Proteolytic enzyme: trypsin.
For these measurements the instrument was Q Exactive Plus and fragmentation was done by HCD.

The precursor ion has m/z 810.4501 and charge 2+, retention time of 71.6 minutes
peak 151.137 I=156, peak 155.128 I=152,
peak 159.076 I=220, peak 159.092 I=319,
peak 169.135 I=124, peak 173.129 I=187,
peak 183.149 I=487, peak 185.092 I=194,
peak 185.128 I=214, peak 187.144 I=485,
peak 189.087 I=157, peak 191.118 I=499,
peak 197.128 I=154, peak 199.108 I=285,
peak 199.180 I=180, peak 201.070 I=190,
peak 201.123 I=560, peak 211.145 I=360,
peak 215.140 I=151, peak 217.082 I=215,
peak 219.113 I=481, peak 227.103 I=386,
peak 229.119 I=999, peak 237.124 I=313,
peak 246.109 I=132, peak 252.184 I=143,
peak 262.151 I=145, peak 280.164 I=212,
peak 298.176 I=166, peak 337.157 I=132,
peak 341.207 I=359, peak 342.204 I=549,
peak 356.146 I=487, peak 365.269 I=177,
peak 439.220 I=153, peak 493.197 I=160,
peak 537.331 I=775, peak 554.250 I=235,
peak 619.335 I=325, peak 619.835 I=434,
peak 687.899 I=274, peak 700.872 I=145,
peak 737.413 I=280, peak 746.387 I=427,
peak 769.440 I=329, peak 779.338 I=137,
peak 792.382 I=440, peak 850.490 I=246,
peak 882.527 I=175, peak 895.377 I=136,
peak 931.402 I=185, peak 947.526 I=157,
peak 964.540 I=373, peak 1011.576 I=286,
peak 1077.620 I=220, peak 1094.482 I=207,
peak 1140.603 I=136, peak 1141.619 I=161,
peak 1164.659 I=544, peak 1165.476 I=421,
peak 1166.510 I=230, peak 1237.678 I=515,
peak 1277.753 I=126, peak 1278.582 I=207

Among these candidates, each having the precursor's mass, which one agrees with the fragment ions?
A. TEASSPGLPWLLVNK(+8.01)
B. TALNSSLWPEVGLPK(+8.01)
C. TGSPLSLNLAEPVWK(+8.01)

Answer: C, TGSPLSLNLAEPVWK(+8.01).

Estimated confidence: high, 99%
Explained peaks: 155.128 y1; 159.076 b2; 159.092 W immonium; 246.109 b3; 280.164 int(SPL-H2O); 298.176 int(SPL); 341.207 y2; 537.331 y4; 687.899 y12++; 737.413 y6; 850.490 y7; 947.526 y8-NH3; 964.540 y8; 1077.620 y9; 1164.659 y10; 1277.753 y11